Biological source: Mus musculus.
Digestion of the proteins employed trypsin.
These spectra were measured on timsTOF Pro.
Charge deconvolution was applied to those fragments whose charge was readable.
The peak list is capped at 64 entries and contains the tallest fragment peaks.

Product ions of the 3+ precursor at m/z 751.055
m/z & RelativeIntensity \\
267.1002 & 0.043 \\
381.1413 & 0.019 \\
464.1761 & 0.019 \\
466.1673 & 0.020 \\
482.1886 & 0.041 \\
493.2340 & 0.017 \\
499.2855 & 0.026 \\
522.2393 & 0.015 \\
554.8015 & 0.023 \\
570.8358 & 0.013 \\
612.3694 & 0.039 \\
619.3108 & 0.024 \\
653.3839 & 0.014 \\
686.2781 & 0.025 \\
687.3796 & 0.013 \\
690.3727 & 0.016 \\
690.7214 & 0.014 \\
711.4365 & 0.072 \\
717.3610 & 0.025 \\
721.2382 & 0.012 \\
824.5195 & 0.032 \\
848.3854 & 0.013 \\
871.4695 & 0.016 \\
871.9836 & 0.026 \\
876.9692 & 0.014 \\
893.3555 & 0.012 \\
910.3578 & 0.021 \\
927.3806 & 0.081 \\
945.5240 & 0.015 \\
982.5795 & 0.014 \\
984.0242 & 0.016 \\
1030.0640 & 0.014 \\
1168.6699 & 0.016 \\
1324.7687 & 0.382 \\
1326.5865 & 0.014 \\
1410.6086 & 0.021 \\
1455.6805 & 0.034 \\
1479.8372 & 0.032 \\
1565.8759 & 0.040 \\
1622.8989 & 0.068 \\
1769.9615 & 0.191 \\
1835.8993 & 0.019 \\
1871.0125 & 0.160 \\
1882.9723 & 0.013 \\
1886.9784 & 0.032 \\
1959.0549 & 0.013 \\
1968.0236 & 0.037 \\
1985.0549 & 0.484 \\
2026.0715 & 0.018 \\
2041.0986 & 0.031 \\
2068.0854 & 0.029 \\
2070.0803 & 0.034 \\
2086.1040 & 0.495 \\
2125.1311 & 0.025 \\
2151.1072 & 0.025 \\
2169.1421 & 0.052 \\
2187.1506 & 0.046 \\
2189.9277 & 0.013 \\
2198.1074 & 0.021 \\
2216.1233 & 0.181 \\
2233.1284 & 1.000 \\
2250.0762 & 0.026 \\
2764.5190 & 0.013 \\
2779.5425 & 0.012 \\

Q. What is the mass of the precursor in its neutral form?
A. 2250.143 Da. Working: subtract the proton mass 1.00728 from the m/z, then multiply by 3.

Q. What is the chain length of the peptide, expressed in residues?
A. It has 21 residues.

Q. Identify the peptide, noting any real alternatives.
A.
#1 KGDVVIVLTGWRPGSGFTNTM(ox) [0.99]

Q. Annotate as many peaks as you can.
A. 267.1002: y(2), 381.1413: y(3), 464.1761: y(4)-H2O, 482.1886: y(4), 499.2855: b(5), 612.3694: b(6), 686.2781: y(6), 711.4365: b(7), 824.5195: b(8), 876.9692: b(17)-NH3++, 910.3578: y(9)-NH3, 927.3806: y(9), 984.0242: b(19)-H2O++, 1168.6699: b(11), 1324.7687: b(12), 1326.5865: y(12), 1410.6086: y(13)-NH3, 1565.8759: b(15), 1622.8989: b(16), 1769.9615: b(17), 1871.0125: b(18), 1968.0236: b(19)-NH3, 1985.0549: b(19), 2068.0854: b(20)-H2O, 2086.1040: b(20)

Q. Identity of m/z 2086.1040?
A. The annotation at m/z 2086.1040 is b(20), which stands for the first 20 residues (KGDVVIVLTGWRPGSGFTNT), charge 1+.

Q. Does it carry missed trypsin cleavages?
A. The count is 1, after K1.

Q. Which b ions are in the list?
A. b5, b6, b7, b8, b11, b12, b15, b16, b17, b18, b19 and b20.